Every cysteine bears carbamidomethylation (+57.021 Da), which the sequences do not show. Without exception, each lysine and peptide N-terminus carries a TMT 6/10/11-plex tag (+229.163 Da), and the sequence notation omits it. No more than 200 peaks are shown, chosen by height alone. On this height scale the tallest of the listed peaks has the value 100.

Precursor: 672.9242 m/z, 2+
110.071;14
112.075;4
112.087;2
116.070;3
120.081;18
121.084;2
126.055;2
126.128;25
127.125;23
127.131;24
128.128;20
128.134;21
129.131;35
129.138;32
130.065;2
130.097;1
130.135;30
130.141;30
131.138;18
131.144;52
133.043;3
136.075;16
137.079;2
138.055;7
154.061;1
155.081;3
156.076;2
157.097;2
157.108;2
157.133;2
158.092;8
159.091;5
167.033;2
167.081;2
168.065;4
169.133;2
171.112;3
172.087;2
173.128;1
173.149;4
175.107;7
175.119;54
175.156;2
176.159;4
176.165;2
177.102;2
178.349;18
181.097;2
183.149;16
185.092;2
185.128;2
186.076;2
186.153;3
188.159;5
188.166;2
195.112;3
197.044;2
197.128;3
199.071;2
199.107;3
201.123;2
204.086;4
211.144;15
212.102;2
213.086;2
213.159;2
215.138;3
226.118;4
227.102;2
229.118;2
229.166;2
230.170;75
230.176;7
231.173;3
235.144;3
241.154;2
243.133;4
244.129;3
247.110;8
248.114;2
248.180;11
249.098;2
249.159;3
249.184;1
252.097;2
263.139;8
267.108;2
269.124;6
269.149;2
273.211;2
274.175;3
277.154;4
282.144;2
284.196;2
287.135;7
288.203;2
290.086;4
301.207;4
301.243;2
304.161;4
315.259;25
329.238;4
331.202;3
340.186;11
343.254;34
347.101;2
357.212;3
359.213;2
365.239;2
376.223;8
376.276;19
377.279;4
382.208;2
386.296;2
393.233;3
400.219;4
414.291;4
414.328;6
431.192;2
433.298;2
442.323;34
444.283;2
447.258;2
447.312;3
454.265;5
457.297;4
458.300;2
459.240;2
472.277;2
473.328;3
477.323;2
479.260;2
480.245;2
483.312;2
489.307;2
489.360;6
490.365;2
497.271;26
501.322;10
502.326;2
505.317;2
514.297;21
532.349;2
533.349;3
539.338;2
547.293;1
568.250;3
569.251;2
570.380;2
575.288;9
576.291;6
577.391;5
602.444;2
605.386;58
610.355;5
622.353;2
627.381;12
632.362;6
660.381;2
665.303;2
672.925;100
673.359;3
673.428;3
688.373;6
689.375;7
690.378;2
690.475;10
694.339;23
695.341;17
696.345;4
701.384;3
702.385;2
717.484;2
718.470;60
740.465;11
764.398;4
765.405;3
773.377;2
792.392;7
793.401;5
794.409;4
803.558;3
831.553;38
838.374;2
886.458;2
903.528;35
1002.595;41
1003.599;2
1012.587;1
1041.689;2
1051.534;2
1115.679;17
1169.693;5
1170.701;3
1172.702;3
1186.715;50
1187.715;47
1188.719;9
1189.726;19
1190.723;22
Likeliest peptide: LVYILPLER
Reliability: very strong, 99%
Could also be: none close
Chemical formula: C62[13C]4H110N13[15N]O15
Bond coverage: 7 of 8
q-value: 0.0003
Stretches of unproven order: P6-L7
Fragment ions: 672.93 prec²⁺, 230.17 cleaved tag, 718.47 b4, 605.39 b3, 175.12 y1, 131.14 reporter ion, 1002.60 y8, 831.55 b5, 903.53 y7, 129.13 reporter ion, 343.25 b1, 442.32 b2, 129.14 reporter ion, 130.14 reporter ion, 130.14 reporter ion, 497.27 y4-NH3, 126.13 reporter ion, 315.26 a1, 127.13 reporter ion, 127.13 reporter ion, 128.13 reporter ion, 514.30 y4, 128.13 reporter ion, 131.14 reporter ion, 136.08 Y immonium, 183.15 internal LP-CO, 211.14 internal LP, 627.38 y5, 340.19 internal PLE, 740.47 y6, 690.48 a4, 263.14 internal VY, 376.22 internal VYI, 158.09 y1-NH3, 287.14 y2-NH3, 414.33 a2, 610.36 y5-NH3, 577.39 a3, 277.15 internal YI, 304.16 y2, 400.22 y3-NH3, 243.13 internal LE, 673.43 prec²⁺+i, 231.17 cleaved tag+i, 235.14 internal VY-CO, 803.56 a5, 215.14 internal LE-CO, 249.16 internal YI-CO, 1003.60 y8+i, 112.09 R-NH3 immonium, 1041.69 b7, 137.08 Y immonium+i, 157.11 y1-H2O, 489.31 internal VYIL

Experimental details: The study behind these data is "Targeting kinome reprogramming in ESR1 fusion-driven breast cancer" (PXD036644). Species listed for the study: Homo sapiens and Mus musculus. The sample: material: patient-derived xenograft tumor; clinical group: ER-positive breast cancer; fraction: 04. Digestion enzyme: trypsin. Spectra were acquired by HCD fragmentation; the instrument was LTQ Orbitrap.